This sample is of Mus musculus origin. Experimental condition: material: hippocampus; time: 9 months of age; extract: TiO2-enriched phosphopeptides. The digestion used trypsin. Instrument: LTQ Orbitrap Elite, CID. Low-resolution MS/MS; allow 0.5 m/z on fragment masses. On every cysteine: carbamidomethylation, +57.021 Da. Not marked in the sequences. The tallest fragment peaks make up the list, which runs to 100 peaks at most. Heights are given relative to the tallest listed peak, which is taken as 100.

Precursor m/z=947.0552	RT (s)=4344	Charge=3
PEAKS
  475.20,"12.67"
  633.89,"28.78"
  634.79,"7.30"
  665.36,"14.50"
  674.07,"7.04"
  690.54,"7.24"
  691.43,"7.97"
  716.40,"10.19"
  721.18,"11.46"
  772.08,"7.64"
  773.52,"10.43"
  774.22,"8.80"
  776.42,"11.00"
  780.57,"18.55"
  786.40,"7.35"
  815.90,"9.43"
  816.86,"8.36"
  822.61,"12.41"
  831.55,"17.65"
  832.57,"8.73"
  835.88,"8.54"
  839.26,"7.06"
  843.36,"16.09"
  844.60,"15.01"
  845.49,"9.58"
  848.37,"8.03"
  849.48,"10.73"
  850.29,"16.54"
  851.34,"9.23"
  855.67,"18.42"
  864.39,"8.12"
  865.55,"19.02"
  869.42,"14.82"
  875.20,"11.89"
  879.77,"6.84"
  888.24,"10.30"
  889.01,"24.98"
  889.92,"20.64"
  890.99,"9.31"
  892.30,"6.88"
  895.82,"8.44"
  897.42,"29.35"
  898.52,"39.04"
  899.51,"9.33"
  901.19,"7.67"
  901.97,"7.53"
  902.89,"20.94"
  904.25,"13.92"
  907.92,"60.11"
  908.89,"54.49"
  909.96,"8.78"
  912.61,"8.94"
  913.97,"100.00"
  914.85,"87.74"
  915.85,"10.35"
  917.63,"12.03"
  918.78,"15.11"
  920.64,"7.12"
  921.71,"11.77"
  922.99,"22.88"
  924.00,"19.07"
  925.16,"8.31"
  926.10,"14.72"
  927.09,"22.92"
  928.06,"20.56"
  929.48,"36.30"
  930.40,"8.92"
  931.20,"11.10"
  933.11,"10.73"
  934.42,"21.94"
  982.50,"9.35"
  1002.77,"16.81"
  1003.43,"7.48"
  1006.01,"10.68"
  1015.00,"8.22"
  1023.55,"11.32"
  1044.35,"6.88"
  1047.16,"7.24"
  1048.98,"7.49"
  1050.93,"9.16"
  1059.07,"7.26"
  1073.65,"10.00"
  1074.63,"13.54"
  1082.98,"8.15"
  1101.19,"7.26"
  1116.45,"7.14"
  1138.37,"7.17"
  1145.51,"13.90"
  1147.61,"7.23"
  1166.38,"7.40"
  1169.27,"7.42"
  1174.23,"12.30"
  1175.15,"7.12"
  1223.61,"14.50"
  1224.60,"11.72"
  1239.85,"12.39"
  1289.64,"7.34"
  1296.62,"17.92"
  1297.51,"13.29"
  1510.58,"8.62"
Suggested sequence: DVM[+15.9949]SDETNNEETES[+79.9663]PSQEFVNITK (moderate, 80%); or DVM[+15.9949]SDETNNEETESPS[+79.9663]QEFVNITK (very weak, 5%)
Positional isomers that this scan does not fully resolve.
Protein: Microtubule-associated protein 1B (Map1b, P14873)
Taxon: Mus musculus
Measured neutral mass: 2838.144 Da
Explained peaks (top candidate): 475.20 y4, 691.43 b12(2+), 780.57 y13(2+), 850.29 y7, 851.34 y7+i, 913.97 parent-H3PO4(3+), 917.63 y16-H3PO4(2+), 1023.55 y17(2+), 1138.37 y19(2+), 1239.85 y21(2+) or b21(2+), 1296.62 b22(2+), 1510.58 b13